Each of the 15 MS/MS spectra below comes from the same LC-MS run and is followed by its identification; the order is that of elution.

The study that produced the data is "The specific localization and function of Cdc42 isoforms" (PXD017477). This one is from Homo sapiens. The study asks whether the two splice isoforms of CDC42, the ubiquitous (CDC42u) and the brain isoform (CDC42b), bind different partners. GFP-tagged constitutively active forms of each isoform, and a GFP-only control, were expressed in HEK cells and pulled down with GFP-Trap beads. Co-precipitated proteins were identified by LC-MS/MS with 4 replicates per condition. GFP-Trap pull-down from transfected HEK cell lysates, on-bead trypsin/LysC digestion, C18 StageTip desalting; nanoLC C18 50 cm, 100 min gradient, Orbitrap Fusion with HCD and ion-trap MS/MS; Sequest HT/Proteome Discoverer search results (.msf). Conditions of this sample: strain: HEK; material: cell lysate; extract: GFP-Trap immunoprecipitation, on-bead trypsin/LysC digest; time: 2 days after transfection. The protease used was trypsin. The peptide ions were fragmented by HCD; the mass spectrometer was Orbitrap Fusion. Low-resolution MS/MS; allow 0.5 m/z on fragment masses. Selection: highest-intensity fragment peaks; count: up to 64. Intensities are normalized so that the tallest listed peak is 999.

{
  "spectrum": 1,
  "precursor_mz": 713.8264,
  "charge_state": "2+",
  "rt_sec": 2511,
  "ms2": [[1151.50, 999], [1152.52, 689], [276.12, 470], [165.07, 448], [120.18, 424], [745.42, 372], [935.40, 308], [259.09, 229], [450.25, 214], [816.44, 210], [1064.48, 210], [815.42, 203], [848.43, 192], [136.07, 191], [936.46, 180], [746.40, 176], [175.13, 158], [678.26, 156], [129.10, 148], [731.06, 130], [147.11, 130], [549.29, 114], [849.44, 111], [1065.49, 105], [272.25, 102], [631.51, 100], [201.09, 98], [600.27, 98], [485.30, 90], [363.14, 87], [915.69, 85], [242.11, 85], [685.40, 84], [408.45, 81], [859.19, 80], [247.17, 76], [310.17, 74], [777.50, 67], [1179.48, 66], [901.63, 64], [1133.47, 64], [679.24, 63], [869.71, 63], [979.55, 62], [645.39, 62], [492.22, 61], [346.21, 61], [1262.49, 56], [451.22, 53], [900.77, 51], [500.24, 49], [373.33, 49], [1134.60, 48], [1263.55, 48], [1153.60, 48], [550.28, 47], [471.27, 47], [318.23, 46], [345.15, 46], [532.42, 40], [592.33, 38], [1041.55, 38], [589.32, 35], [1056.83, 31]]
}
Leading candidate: FQSESCPVVGMSR
Estimated confidence: 90%
Fragment assignments: y1 at 175.13, b2-17 at 259.09, b2 at 276.12, b3-18 at 345.15, b3-17 at 346.21, b3 at 363.14, y7(2+) at 373.33, y4 at 450.25, y4+i at 451.22, b4 at 492.22, y5 at 549.29, y5+i at 550.28, y7 at 745.42, y7+i at 746.40, y8 at 848.43, y8+i at 849.44, y9 at 935.40, y9+i at 936.46, y10 at 1064.48, y10+i at 1065.49, y11-18 at 1133.47, y11 at 1151.50, y11+i at 1152.52, y12-17 at 1262.49, y12-17+i at 1263.55

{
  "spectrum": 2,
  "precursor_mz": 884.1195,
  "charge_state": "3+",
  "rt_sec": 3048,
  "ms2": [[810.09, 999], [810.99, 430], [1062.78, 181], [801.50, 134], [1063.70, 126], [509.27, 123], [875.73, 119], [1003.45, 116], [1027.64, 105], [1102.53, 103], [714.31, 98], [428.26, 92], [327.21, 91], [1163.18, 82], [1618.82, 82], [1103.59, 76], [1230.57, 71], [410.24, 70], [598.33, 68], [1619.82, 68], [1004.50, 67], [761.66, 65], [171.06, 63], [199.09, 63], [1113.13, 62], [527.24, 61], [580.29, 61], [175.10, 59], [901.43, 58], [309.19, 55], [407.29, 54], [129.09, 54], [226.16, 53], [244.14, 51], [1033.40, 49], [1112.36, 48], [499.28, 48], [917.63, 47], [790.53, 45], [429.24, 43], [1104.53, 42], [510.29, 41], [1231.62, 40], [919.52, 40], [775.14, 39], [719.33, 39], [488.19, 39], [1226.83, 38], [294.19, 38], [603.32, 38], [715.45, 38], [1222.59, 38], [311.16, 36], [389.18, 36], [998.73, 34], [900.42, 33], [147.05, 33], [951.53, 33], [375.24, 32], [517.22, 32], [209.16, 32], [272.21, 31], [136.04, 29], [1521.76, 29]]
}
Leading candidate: TPQTVAGYTIPPGHQVCVSPTVNQR
Estimated confidence: 90%
Fragment assignments: Imm-Y at 136.04, a2 at 171.06, y1 at 175.10, b2 at 199.09, y3(2+) at 209.16, b3 at 327.21, b4-18 at 410.24, b4 at 428.26, b5-18 at 509.27, b5 at 527.24, b6-18 at 580.29, b6 at 598.33, y6 at 714.31, y6+i at 715.45, y14(2+) at 761.66, y7 at 801.50, y15(2+) at 810.09, b17(2+) at 875.73, y8 at 900.42, b9-18 at 901.43, b9 at 919.52, y18(2+) at 998.73, y9 at 1003.45, y20(2+) at 1062.78, y10 at 1102.53, y10+i at 1103.59, y21(2+) at 1112.36, y11 at 1230.57, y11+i at 1231.62, y14 at 1521.76, y15 at 1618.82, y15+i at 1619.82

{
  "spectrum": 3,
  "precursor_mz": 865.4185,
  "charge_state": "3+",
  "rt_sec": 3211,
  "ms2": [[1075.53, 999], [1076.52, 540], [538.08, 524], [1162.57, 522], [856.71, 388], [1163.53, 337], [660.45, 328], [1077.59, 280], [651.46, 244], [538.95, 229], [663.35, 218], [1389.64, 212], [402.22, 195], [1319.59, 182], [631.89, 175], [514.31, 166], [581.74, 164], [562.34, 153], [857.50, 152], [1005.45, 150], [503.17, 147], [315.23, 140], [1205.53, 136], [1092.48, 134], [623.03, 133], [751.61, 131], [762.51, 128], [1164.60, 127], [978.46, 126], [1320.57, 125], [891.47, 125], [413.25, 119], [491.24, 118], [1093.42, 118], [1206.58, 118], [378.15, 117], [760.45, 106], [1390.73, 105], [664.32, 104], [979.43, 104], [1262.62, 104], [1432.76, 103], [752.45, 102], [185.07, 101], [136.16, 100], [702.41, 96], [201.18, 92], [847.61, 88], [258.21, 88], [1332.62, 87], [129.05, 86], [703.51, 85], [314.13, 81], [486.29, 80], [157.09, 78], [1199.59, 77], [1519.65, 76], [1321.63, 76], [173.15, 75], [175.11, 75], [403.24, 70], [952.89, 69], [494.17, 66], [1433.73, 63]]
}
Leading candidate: QSNRSESTDSLGGLSPSEVTAIQCK
Estimated confidence: 90%
Fragment assignments: y1-18 at 129.05, y3 at 378.15, b4 at 486.29, y4 at 491.24, b9-18(2+) at 494.17, b9(2+) at 503.17, y5 at 562.34, y11(2+) at 581.74, b12(2+) at 631.89, b13-18(2+) at 651.46, b13(2+) at 660.45, y6 at 663.35, y6+i at 664.32, b6 at 702.41, b15(2+) at 760.45, y7 at 762.51, y8 at 891.47, y9 at 978.46, b9 at 1005.45, y10 at 1075.53, y10+i at 1076.52, b10 at 1092.48, b10+i at 1093.42, y11 at 1162.57, y11+i at 1163.53, b11 at 1205.53, b11+i at 1206.58, b12 at 1262.62, b13 at 1319.59, b13+i at 1320.57, y13 at 1332.62, y14 at 1389.64, y14+i at 1390.73, b14 at 1432.76, b14+i at 1433.73, b15 at 1519.65

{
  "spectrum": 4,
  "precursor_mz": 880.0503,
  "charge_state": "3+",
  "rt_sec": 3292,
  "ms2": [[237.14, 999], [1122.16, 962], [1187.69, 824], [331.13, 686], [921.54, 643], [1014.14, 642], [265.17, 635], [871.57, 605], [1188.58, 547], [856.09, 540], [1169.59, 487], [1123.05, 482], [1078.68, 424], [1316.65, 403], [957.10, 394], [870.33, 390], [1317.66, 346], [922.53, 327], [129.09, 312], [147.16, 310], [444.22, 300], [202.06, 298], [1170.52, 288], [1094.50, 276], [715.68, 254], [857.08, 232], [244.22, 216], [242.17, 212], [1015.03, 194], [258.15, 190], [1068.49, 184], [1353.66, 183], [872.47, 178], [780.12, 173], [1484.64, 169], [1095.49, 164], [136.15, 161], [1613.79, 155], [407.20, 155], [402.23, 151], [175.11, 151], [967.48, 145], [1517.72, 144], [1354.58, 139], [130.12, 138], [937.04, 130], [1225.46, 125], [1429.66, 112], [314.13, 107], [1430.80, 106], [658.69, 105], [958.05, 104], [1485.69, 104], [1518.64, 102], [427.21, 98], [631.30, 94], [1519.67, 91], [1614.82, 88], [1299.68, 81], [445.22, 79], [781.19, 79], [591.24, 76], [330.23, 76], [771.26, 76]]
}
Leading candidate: TYMSENAMGSTMVEEQFAGGDRAR
Estimated confidence: 90%
Precursor error: +1.2 ppm
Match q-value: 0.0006
Fragment assignments: Imm-Y at 136.15, y1 at 175.11, a2 at 237.14, b4(2+) at 242.17, b2 at 265.17, y3 at 402.23, y6 at 631.30, y16(2+) at 856.09, y17(2+) at 921.54, y18(2+) at 957.10, b9-18 at 967.48, y19(2+) at 1014.14, y20(2+) at 1078.68, y21(2+) at 1122.16, y22(2+) at 1187.69

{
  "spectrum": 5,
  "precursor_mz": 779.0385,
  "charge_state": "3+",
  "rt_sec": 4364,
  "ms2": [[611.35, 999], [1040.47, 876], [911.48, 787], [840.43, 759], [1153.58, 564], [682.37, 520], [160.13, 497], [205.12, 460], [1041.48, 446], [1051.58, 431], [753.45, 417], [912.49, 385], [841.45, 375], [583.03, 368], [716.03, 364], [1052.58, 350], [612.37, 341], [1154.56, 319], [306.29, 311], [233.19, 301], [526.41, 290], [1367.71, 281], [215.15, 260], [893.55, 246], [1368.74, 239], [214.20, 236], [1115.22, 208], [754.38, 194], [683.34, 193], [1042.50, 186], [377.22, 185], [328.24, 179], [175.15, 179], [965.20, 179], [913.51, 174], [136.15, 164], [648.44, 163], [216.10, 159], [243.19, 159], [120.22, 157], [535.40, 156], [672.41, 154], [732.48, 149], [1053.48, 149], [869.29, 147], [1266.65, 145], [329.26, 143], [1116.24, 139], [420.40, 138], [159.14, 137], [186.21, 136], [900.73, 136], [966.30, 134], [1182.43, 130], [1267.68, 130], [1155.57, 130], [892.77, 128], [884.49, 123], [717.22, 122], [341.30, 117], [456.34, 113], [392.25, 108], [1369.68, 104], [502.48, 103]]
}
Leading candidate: MTGGGFGGCTVTLLEASAAPHAMR
Estimated confidence: 90%
Fragment assignments: Imm-F at 120.22, y1 at 175.15, a2 at 205.12, b2-18 at 215.15, b2 at 233.19, y2 or y5(2+) at 306.29, y3 at 377.22, y9(2+) at 456.34, b12-18(2+) at 526.41, b12(2+) at 535.40, b13-18(2+) at 583.03, y5 at 611.35, y5+i at 612.37, b14(2+) at 648.44, y6 at 682.37, y6+i at 683.34, y7 at 753.45, y7+i at 754.38, y8 at 840.43, y8+i at 841.45, b10 at 869.29, y18(2+) at 892.77, y9 at 911.48, y9+i at 912.49, y10 at 1040.47, y10+i at 1041.48, y11 at 1153.58, y11+i at 1154.56, b13 at 1182.43, y12 at 1266.65, y12+i at 1267.68, y13 at 1367.71, y13+i at 1368.74

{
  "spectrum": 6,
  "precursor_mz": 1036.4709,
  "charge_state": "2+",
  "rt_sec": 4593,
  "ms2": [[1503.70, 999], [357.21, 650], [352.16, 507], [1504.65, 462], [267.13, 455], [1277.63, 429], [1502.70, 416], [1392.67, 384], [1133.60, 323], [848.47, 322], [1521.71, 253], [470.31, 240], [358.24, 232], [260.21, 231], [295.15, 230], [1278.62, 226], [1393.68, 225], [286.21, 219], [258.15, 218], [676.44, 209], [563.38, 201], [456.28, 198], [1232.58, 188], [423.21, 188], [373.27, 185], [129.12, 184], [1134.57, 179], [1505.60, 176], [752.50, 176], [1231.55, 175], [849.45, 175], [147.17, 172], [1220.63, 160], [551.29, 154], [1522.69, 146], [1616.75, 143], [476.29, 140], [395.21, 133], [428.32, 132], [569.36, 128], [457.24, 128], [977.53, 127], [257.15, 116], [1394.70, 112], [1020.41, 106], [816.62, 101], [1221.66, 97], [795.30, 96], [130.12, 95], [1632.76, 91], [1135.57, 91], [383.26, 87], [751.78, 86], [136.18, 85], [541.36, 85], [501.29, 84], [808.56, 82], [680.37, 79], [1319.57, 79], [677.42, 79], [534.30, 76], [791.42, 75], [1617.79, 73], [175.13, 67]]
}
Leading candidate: MYGAQEDGSVGEGDLSCILK
Estimated confidence: 90%
Fragment assignments: y1-18 at 129.12, Imm-Y at 136.18, y1 at 147.17, y2 at 260.21, a2 at 267.13, b2 at 295.15, b3 at 352.16, y3 at 373.27, a4 at 395.21, b4 at 423.21, y4 at 476.29, b5-17 at 534.30, b5 at 551.29, y5 at 563.38, y6 at 676.44, y6+i at 677.42, b6 at 680.37, y15-18(2+) at 752.50, y7 at 791.42, b7 at 795.30, y8 at 848.47, y8+i at 849.45, y9 at 977.53, b10-18 at 1020.41, y11 at 1133.60, y11+i at 1134.57, y12 at 1220.63, y12+i at 1221.66, y13 at 1277.63, y13+i at 1278.62, y14 at 1392.67, y14+i at 1393.68, y15-18 at 1503.70, y15-18+i at 1504.65, y15 at 1521.71, y15+i at 1522.69, y16-17 at 1632.76

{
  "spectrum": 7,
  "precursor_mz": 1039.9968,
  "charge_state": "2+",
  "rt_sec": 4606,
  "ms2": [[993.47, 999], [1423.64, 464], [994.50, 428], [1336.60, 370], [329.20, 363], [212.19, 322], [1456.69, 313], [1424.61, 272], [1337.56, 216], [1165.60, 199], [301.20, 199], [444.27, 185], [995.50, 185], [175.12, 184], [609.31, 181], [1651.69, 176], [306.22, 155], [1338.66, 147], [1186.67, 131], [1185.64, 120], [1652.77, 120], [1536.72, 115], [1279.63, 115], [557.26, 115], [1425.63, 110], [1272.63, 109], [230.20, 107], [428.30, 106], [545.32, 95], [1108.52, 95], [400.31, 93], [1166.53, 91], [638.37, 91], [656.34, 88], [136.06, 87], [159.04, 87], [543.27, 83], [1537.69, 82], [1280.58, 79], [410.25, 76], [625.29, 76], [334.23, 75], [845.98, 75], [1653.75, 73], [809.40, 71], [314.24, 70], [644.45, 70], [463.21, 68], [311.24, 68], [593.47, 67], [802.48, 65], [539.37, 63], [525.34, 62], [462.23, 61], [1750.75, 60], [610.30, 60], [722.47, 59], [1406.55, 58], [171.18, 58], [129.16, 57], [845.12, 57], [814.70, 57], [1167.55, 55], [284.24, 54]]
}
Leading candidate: GTAVVDLSGNGDPSSICTVMR
Estimated confidence: 90%
Fragment assignments: b2 at 159.04, y1 at 175.12, b3-18 at 212.19, b3 at 230.20, a4 at 301.20, y2 at 306.22, b4-18 at 311.24, b4 at 329.20, a5 at 400.31, b5-18 at 410.25, b5 at 428.30, b6-18 at 525.34, b6 at 543.27, y5 at 609.31, y5+i at 610.30, b7-18 at 638.37, b7 at 656.34, y6 at 722.47, y7 at 809.40, y9 at 993.47, y9+i at 994.50, y10 at 1108.52, y11 or b13-18 at 1165.60, y12 at 1279.63, y12+i at 1280.58, y13 at 1336.60, y13+i at 1337.56, y14-17 at 1406.55, y14 at 1423.64, y14+i at 1424.61, y15 at 1536.72, y15+i at 1537.69, y16 at 1651.69, y16+i at 1652.77, y17 at 1750.75

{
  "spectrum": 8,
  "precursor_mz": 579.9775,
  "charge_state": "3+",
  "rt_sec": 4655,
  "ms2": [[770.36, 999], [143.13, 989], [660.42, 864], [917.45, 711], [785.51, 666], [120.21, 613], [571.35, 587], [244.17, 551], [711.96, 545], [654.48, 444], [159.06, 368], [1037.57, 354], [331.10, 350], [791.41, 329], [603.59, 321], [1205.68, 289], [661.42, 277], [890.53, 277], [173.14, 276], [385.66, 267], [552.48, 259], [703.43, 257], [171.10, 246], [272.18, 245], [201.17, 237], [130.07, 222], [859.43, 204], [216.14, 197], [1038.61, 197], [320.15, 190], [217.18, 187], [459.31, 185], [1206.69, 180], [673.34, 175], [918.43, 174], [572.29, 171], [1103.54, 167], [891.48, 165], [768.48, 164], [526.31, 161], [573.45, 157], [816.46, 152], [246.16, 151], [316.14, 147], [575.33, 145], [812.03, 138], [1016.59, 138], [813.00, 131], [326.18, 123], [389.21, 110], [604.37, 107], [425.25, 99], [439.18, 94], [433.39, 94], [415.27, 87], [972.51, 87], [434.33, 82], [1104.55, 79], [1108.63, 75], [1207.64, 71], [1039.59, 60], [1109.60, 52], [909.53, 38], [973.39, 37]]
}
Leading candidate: LSSMNPAFVMPFLRK
Estimated confidence: 99%
Precursor error: +0.0 ppm
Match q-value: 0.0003
Fragment assignments: Imm-F at 120.21, y1-17 at 130.07, a2 at 173.14, b2 at 201.17, y10(2+) at 603.59, y5 at 660.42, y5+i at 661.42, y6 at 791.41, y7 at 890.53, y7+i at 891.48, y8 at 1037.57, y8+i at 1038.61, y9 at 1108.63, y9+i at 1109.60, y10 at 1205.68, y10+i at 1206.69

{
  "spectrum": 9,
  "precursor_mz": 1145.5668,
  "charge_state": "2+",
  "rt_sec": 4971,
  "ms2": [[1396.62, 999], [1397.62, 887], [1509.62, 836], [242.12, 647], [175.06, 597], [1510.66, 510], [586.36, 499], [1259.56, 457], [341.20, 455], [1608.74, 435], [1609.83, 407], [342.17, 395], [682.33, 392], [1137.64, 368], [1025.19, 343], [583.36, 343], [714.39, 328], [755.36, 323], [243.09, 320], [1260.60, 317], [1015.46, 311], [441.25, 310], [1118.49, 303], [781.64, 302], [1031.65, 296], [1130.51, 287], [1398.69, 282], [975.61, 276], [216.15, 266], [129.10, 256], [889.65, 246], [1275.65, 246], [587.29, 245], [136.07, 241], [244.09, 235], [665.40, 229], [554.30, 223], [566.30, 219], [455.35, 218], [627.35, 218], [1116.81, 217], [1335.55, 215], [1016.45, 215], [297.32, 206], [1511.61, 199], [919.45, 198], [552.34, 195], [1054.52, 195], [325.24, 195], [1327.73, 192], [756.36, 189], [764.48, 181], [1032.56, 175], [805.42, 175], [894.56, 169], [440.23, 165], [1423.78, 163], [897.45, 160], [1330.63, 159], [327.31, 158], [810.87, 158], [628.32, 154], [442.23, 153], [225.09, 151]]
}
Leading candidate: LQVNQVVIHEDFIQSCFDR
Estimated confidence: 90%
Fragment assignments: y1 at 175.06, b2-17 at 225.09, b2 at 242.12, b3 at 341.20, b4 at 455.35, b5-17 at 566.30, b5 at 583.36, y5 at 627.35, b6-17 at 665.40, b6 at 682.33, y6 at 755.36, y6+i at 756.36, b7-17 at 764.48, b7 at 781.64, b8 at 894.56, y16(2+) at 975.61, y8 at 1015.46, y8+i at 1016.45, y17(2+) at 1025.19, b9 at 1031.65, b9+i at 1032.56, y9 at 1130.51, y10 at 1259.56, y10+i at 1260.60, b11 at 1275.65, y11 at 1396.62, y11+i at 1397.62, y12 at 1509.62, y12+i at 1510.66, y13 at 1608.74, y13+i at 1609.83

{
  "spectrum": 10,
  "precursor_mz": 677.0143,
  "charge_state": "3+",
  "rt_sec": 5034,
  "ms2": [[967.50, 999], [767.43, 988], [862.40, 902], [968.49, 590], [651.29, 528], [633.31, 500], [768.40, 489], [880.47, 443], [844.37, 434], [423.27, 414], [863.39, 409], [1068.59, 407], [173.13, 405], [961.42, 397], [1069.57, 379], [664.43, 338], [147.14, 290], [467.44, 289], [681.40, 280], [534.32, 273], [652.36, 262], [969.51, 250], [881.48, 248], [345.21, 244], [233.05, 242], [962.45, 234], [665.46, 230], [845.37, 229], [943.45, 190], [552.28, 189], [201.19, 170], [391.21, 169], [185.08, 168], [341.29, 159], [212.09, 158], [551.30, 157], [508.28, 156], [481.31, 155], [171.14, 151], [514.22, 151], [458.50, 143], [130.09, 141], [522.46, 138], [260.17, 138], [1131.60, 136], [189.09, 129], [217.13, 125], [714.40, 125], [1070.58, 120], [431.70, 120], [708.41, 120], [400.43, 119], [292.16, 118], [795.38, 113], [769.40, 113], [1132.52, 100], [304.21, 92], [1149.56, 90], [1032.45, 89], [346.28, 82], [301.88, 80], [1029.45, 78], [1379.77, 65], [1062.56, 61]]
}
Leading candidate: EMGPHVPNVTSLCLQYIK
Estimated confidence: 90%
Fragment assignments: y1-17 at 130.09, y1 at 147.14, a2 at 233.05, y2 at 260.17, y3 at 423.27, b8(2+) at 431.70, b9(2+) at 481.31, y4-17 or b5-18 at 534.32, y4 at 551.30, b5 at 552.28, b6-18 at 633.31, b6 at 651.29, b6+i at 652.36, y5 at 664.43, y6 at 767.43, y6+i at 768.40, b15-17(2+) or b15-18(2+) at 795.38, b8-18 at 844.37, b8 at 862.40, b8+i at 863.39, y7 at 880.47, y7+i at 881.48, b9-18 at 943.45, b9 at 961.42, b9+i at 962.45, y8 at 967.50, y8+i at 968.49, b10 at 1062.56, y9 at 1068.59, b11 at 1149.56

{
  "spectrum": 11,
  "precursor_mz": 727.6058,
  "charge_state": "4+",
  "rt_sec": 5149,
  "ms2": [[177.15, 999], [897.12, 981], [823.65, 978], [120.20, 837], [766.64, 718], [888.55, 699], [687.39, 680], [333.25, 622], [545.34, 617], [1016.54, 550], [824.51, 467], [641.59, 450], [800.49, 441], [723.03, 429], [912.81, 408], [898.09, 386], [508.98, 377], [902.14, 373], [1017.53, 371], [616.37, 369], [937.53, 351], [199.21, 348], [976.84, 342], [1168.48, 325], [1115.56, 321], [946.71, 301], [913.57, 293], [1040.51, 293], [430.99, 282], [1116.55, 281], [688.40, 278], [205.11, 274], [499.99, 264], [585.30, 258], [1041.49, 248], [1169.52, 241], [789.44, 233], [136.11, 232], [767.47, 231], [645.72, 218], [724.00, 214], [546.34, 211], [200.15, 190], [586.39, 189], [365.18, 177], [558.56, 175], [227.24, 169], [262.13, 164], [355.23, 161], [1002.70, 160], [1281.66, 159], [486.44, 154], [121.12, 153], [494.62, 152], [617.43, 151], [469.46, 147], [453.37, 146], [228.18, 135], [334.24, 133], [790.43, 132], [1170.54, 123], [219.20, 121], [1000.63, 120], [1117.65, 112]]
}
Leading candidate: GFFTQHAVQVFNSYIQCHLAAPDGTR
Estimated confidence: 90%
Fragment assignments: Imm-F at 120.20, Imm-Y at 136.11, a2 at 177.15, b2 at 205.11, b4(2+) at 227.24, y3 at 333.25, b4 at 453.37, y9(2+) at 469.46, b9(2+) at 508.98, y5 at 545.34, y5+i at 546.34, b10(2+) at 558.56, y6 at 616.37, y6+i at 617.43, y12(2+) at 641.59, y7 at 687.39, y7+i at 688.40, y13(2+) at 723.03, y14(2+) at 766.64, b7 at 789.44, b7+i at 790.43, y8 at 800.49, y15(2+) at 823.65, b8 at 888.55, y16(2+) at 897.12, y24(3+) at 902.14, y9 at 937.53, y17(2+) at 946.71, b9 at 1016.54, b9+i at 1017.53, y10 at 1040.51, b10 at 1115.56, b10+i at 1116.55, y11 at 1168.48, y11+i at 1169.52, y12 at 1281.66

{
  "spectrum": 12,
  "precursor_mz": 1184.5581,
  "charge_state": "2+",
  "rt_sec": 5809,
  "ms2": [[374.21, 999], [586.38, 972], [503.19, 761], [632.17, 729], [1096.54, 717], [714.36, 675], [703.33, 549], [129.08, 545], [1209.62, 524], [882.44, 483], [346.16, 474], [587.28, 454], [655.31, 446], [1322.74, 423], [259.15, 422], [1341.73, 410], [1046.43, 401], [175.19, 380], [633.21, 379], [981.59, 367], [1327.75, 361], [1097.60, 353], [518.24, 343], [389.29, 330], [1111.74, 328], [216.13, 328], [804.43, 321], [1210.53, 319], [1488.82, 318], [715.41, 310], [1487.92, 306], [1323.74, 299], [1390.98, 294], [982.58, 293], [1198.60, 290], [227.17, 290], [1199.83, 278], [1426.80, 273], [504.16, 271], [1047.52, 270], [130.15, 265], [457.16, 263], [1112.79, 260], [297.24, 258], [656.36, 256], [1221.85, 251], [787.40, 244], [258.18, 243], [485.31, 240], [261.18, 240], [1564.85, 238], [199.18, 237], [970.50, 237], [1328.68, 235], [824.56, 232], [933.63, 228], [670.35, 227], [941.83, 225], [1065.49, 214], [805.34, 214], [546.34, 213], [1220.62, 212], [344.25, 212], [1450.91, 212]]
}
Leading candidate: [+42.0106]-CDIEEATNQLLDVNLHENQK
Estimated confidence: 90%
Fragment assignments: y1-18 at 129.08, y2-17 at 258.18, b2 at 261.18, a3 at 346.16, b3 at 374.21, y3 at 389.29, b4-18 at 485.31, b4 at 503.19, b4+i at 504.16, y4 at 518.24, b5 at 632.17, b5+i at 633.21, y5 at 655.31, b6 at 703.33, b7 at 804.43, b7+i at 805.34, y14-18(2+) at 824.56, y7 at 882.44, y16(2+) at 933.63, y8 at 981.59, y8+i at 982.58, b9 at 1046.43, b9+i at 1047.52, y9 at 1096.54, y9+i at 1097.60, y10 at 1209.62, y10+i at 1210.53, y11 at 1322.74, y11+i at 1323.74, y12 at 1450.91, y13 at 1564.85

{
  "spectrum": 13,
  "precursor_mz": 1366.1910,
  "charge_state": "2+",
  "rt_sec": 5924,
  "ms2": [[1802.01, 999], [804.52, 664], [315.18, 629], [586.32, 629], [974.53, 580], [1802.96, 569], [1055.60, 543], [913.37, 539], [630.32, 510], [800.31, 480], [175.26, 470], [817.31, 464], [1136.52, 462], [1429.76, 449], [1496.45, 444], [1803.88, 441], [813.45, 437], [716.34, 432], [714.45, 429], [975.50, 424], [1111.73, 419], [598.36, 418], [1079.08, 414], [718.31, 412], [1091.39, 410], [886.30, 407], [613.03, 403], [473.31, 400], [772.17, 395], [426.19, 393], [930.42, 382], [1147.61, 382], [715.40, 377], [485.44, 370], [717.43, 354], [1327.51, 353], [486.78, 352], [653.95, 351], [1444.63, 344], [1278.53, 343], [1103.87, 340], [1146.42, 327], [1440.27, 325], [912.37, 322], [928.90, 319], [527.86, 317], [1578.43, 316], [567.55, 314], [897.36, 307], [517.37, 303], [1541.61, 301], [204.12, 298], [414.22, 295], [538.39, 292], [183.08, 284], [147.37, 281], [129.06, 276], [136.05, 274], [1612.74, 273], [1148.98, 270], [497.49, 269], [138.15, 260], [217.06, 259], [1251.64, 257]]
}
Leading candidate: GEQMNSAVLPEMENQVAVSSLSAVIK
Estimated confidence: 90%
Precursor error: +3.9 ppm
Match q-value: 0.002
Fragment assignments: y1-18 at 129.06, y1 at 147.37, b3 at 315.18, y5 at 517.37, y6 at 630.32, b7 at 718.31, b8-17 at 800.31, y8 at 804.52, b8 at 817.31, b9-18 at 912.37, b9-17 at 913.37, b9 at 930.42, y10 at 974.53, y10+i at 975.50, y14 at 1444.63, y17 at 1802.01, y17+i at 1802.96

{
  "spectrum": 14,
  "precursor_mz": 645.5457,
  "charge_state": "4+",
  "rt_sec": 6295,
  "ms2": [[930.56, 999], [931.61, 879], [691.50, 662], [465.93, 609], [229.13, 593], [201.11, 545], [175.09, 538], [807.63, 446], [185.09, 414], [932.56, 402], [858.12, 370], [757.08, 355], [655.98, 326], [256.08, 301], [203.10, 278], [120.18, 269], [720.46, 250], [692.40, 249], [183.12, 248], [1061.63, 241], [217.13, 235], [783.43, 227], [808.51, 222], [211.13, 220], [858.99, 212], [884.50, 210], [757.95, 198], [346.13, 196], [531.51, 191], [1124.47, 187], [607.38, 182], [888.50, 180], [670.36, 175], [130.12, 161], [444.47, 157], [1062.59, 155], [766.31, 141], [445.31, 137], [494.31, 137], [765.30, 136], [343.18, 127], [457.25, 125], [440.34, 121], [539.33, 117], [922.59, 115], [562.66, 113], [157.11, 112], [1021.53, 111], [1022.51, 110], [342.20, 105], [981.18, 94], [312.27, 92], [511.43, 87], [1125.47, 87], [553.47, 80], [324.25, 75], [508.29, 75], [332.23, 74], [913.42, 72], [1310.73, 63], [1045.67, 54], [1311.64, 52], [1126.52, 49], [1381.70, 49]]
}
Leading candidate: DSASEEVFTTMASVCHTLMVQHR
Estimated confidence: 90%
Fragment assignments: Imm-F at 120.18, y1 at 175.09, b2-18 at 185.09, b2 at 203.10, b3-18 at 256.08, y2 at 312.27, b4-18 at 343.18, y3 at 440.34, y8(2+) at 511.43, y4 at 539.33, y11(2+) at 655.98, y5 at 670.36, y12(2+) at 691.50, y13(2+) at 757.08, y6-17 at 766.31, y6 at 783.43, y14(2+) at 807.63, y15(2+) at 858.12, y7 at 884.50, y16-18(2+) at 922.59, y17(2+) at 981.18, y8 at 1021.53, y18(2+) at 1045.67, b20-18(2+) at 1061.63, y9 at 1124.47, y9+i at 1125.47, y11 at 1310.73, y11+i at 1311.64, y12 at 1381.70

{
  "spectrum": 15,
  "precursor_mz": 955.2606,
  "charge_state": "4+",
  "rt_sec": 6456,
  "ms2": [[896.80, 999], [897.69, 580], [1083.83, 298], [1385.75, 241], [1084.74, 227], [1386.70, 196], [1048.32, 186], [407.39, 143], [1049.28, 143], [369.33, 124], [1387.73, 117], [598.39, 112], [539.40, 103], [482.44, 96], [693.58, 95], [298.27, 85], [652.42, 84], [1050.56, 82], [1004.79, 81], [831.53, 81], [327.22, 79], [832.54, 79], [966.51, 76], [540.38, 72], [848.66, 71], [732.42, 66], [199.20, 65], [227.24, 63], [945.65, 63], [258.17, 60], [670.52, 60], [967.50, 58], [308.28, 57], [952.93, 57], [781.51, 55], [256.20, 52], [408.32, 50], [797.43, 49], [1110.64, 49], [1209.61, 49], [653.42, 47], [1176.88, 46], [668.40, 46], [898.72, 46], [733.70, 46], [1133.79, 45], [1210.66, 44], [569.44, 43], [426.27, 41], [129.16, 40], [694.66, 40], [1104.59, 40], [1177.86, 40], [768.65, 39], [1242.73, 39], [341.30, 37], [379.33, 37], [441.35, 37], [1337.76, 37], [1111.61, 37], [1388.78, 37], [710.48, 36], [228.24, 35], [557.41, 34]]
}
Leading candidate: LIAALSTPSQQVQESVASCLPPLVPAIKEDAGGMIQR
Estimated confidence: 90%
Fragment assignments: a2 at 199.20, b2 at 227.24, b3 at 298.27, b4 at 369.33, b5 at 482.44, b6 at 569.44, b7-18 at 652.42, b7-18+i at 653.42, b7 at 670.52, y7 at 732.42, y17(2+) at 896.80, y19(2+) at 1004.79, y20(2+) at 1048.32, y30(3+) at 1050.56, y21(2+) at 1083.83, y10 at 1104.59, b11 at 1110.64, b11+i at 1111.61, y23(2+) at 1176.88, b12 at 1209.61, b12+i at 1210.66, b13 at 1337.76, y13 at 1385.75, y13+i at 1386.70